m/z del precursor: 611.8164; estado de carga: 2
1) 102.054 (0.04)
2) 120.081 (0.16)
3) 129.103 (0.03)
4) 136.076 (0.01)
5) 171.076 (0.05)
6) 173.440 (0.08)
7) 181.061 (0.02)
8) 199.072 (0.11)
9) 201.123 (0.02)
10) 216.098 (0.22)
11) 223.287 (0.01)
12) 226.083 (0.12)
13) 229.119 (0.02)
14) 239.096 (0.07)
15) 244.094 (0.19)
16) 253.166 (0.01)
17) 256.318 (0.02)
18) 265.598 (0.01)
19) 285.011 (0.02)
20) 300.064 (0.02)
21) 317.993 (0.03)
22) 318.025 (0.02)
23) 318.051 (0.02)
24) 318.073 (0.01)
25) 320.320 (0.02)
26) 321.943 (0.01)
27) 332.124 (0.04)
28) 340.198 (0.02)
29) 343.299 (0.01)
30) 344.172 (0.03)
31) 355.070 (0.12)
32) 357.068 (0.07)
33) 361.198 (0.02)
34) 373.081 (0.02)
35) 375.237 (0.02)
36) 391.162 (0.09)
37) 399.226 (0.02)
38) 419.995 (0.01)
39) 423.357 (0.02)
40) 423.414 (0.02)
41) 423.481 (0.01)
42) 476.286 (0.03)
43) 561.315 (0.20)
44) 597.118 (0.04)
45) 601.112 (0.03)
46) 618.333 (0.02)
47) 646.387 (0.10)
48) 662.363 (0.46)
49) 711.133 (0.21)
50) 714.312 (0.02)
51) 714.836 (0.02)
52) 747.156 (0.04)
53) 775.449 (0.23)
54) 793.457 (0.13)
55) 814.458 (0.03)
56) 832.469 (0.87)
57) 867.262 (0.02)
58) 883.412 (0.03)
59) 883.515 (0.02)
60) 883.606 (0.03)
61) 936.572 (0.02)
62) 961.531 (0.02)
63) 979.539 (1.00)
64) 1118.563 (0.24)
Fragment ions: 361.20 -> y2 +RW; 561.32 -> y4 +SL; 662.36 -> y5 +T; 775.45 -> y6 +L; 832.47 -> y7 +G; 979.54 -> y8 +F; 244.09 -> b2 +NE; 391.16 -> b3 +F; 344.17 -> y2-NH3; 814.46 -> y7-H2O; 961.53 -> y8-H2O; 226.08 -> b2-H2O; 216.10 -> a2; 201.12 -> internal-SL; 102.05 -> imm(E); 120.08 -> imm(F)
Suggested sequence: NEFGLTSLRW (almost certain)
Mods: none; Monoisotopic mass: 1221.6142 Da; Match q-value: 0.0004; Protein match: Protein HEG homolog 1 (HEG1, Q9ULI3); Protein positions: 403-412; Taxon: Homo sapiens; Precursor neutral mass: 1221.618 Da; Order taken from the database: N1-E2, S7-L8, R9-W10

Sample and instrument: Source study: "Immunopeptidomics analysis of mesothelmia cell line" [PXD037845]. The sample was sourced from Homo sapiens. The spectra come from peptides that were not subjected to protease digestion. Recorded on Orbitrap Fusion.